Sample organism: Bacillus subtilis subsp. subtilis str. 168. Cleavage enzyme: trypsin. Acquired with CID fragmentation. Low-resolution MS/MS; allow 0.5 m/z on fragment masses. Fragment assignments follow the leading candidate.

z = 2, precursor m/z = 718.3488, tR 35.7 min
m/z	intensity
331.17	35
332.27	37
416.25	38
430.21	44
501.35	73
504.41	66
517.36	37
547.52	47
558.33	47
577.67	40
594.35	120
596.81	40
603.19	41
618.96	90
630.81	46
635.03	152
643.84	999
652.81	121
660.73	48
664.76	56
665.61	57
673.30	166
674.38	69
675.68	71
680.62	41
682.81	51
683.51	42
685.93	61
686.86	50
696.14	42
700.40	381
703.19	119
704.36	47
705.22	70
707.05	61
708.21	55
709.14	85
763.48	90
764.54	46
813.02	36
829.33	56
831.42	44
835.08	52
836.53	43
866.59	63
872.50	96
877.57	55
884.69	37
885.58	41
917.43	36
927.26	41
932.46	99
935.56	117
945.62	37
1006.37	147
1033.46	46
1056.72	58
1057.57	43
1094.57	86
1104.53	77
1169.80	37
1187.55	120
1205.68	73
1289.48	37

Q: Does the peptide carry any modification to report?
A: Modifications to report: none.

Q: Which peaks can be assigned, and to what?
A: 331.17: b(3), 332.27: y(3), 430.21: b(4), 501.35: b(5), 504.41: y(5), 558.33: b(6), 673.30: b(7), 674.38: b(7) 13C, 763.48: y(8), 764.54: y(8) 13C, 831.42: b(9), 917.43: y(10)-H2O, 932.46: b(10), 935.56: y(10), 1006.37: y(11), 1033.46: b(11), 1104.53: b(12), 1187.55: b(13)-H2O, 1205.68: b(13)

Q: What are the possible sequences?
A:
#1 TNDVAGDGTTTATVL: 0.99

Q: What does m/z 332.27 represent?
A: m/z 332.27 corresponds to y(3), i.e. the last 3 residues (TVL), charge 1+.

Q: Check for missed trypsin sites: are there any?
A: No site was missed.